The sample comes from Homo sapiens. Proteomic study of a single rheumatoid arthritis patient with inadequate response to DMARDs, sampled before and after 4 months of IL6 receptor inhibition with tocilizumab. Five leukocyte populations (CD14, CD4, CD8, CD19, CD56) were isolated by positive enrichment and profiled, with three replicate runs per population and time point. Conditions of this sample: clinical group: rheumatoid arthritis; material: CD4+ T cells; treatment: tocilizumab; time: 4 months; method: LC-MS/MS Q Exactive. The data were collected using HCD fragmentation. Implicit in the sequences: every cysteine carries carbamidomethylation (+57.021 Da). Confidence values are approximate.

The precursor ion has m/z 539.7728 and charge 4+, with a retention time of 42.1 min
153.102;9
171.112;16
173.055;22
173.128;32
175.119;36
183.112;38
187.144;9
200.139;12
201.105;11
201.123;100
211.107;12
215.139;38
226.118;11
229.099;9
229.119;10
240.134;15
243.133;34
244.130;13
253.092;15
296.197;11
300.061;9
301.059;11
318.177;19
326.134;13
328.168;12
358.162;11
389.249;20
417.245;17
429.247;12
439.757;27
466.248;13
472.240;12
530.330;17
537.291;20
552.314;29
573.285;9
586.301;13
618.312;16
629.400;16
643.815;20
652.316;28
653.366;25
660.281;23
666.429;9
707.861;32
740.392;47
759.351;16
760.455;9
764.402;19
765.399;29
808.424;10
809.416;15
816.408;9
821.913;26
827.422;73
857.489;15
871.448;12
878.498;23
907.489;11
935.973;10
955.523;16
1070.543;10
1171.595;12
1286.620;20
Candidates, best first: {"GDIEVDLKDTDKSSTYTLR": "firm"}
Modifications: none; Calculated monoisotopic mass: 2155.0645 Da; Matched intensity: 39%; Bond coverage: 16 of 18; From protein: Receptor-type tyrosine-protein phosphatase C (PTPRC, P08575); Position in protein: 1084-1102; Order not fixed by the main ion series: G1-D2, T17-L18
Matched peaks:
173.055	b2
175.119	y1
318.177	y5-H2O^2
358.162	DIE internal
389.249	y3
472.240	y12^3
552.314	y4
586.301	y10^2
643.815	y11^2
653.366	y5
707.861	y12^2
740.392	y6
764.402	y13^2
809.416	y7-H2O
821.913	y14^2
827.422	y7
871.448	y15^2
935.973	y16^2
955.523	y8
1070.543	y9
1171.595	y10
1286.620	y11